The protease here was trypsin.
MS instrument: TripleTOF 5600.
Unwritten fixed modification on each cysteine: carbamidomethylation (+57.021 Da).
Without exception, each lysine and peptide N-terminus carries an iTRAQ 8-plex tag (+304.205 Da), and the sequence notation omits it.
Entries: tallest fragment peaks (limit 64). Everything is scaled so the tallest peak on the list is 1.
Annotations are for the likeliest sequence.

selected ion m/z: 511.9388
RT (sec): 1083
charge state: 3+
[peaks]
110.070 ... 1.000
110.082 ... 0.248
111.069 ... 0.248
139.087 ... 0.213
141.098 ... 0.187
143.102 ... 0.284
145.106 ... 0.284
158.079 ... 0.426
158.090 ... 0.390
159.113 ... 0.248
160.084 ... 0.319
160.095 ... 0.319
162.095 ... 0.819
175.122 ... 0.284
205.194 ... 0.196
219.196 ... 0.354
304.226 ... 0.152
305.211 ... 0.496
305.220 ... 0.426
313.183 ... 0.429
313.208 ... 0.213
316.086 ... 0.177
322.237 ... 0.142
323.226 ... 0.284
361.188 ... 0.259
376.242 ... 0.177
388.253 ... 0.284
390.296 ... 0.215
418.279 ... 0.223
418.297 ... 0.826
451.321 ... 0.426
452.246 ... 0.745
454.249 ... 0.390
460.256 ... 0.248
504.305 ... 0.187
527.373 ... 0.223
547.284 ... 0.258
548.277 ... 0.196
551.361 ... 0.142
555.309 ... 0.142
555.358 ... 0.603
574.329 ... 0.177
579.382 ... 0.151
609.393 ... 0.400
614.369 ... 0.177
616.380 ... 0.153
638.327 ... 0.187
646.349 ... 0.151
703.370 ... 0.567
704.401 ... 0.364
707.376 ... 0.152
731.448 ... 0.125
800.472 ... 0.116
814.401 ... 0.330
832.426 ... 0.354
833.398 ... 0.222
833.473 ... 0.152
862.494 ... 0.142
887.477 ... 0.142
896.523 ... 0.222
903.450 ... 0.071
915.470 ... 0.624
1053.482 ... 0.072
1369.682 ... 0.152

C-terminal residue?
Arginine (R).

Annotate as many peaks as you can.
mz,ion
110.070,imm H
418.297,b1
555.358,b2
703.370,y7
158.090,y1-17
832.426,y8
814.401,y8-18
175.122,y1
361.188,y3
547.284,y5
460.256,y4
390.296,a1
646.349,y6

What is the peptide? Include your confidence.
LHM[Oxidation]EGVSVGER, probability 0.99

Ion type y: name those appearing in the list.
y1, y3, y4, y5, y6, y7 and y8.